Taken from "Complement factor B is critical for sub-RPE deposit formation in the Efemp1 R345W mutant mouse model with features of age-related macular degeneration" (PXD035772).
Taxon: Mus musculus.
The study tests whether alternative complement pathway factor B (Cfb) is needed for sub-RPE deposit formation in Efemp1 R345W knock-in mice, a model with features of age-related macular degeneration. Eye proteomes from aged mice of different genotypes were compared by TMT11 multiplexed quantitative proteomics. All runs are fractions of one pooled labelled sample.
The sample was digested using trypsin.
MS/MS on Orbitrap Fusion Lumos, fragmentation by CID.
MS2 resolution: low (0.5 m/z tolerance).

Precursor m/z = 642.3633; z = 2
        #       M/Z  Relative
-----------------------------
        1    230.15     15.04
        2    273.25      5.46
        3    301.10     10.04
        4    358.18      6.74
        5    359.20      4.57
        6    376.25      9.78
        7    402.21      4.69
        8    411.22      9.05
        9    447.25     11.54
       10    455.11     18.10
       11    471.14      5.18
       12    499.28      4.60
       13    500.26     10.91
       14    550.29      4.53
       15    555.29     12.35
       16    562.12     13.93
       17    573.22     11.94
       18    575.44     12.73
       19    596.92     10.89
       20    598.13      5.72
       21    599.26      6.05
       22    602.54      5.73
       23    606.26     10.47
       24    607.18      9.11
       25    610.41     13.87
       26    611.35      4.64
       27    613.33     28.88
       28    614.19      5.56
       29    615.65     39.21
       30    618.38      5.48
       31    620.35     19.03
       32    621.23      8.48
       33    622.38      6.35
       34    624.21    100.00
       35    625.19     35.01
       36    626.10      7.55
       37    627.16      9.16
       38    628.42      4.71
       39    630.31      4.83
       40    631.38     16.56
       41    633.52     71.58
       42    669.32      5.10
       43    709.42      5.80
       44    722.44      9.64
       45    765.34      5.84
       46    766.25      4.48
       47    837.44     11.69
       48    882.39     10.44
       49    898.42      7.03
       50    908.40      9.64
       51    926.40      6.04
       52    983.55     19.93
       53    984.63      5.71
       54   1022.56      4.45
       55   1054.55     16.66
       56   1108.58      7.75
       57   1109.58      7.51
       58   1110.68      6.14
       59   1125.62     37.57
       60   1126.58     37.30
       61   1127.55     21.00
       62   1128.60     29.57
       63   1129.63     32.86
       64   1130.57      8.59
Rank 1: [TMT6plex]-ATC[Carbamidomethyl]FQAK[TMT6plex]
Estimated confidence: 99%
Not ruled out: nothing close
PTMs: a TMT 6/10/11-plex tag on the N-terminus, carbamidomethylation on C3 and a TMT 6/10/11-plex tag on K7
Elemental formula: C51[13C]8H96N12[15N]2O15S
Explained intensity: 22%
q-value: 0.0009
Protein: Afamin (Afm, O89020)
Protein's organism: Mus musculus
Precursor neutral mass: 1282.712 Da
Peak labels: 376.25 y1; 447.25 y2; 575.44 y3; 722.44 y4; 882.39 y5; 983.55 y6; 301.10 b1; 402.21 b2; 709.42 b4; 837.44 b5; 908.40 b6; 273.25 a1; 633.52 prec-H2O^2+; 984.63 y6 13C